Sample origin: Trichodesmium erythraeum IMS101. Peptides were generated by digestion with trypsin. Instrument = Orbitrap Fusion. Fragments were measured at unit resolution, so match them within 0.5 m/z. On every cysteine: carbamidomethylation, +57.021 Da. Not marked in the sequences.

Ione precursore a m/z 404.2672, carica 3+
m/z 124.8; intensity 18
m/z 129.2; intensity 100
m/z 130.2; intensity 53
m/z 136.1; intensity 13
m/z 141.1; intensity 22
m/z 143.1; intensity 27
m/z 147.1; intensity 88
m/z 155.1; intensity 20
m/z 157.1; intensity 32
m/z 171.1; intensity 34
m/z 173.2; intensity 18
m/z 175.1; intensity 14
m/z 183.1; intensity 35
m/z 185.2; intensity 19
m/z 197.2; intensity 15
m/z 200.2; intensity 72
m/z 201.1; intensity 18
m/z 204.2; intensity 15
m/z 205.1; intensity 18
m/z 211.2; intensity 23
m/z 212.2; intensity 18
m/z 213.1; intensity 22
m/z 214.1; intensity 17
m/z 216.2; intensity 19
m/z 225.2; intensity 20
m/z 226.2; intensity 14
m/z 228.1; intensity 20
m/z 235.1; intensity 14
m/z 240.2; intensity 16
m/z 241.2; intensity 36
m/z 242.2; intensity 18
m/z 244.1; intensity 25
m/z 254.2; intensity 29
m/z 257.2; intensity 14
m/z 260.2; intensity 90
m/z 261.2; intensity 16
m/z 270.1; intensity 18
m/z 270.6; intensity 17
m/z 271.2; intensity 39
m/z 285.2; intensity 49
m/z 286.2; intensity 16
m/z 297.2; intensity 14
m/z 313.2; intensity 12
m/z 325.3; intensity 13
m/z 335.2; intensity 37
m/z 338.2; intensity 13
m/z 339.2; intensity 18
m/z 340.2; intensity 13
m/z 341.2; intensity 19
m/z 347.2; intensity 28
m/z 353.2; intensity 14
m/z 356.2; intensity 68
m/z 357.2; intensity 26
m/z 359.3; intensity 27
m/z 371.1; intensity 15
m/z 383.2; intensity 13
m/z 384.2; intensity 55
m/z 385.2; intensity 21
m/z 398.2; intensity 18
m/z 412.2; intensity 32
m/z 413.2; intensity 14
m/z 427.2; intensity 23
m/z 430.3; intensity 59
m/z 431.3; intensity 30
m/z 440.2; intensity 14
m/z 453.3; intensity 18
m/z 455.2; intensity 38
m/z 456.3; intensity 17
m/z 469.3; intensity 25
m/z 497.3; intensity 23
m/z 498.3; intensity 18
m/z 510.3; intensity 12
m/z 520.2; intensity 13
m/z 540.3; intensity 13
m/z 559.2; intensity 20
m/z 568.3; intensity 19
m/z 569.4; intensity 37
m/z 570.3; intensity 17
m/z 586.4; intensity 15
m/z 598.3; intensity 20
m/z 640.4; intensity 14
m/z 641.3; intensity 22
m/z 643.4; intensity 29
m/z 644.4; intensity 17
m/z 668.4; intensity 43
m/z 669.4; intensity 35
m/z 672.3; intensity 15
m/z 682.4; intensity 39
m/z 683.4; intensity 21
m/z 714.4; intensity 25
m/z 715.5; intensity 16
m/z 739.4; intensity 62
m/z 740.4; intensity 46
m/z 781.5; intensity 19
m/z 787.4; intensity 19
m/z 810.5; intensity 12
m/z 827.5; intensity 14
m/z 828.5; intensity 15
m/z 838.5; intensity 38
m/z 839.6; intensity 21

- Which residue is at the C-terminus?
  Lysine (K).

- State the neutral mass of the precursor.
  By the relation M = (m/z − 1.00728) × 3, M is 1209.780 Da.

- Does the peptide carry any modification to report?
  The answer is no.

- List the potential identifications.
  GGVGILAGVKVLK
Confidence: 99%

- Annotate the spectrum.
  147.1	y1+
260.2	y2+
359.3	y3+
586.4	y5+
643.4	y6+
714.4	y7+
827.5	y8+
271.2	b4+
384.2	b5+
497.3	b6+
568.3	b7+
285.2	b7++
129.2	y1-H2O+

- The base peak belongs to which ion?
  m/z 129.2 represents y1-H2O+, namely the last residue (K), charge 1+ after loss of water.

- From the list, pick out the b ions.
  b4, b5, b6 and b7.

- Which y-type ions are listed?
  y1, y2, y3, y5, y6, y7 and y8.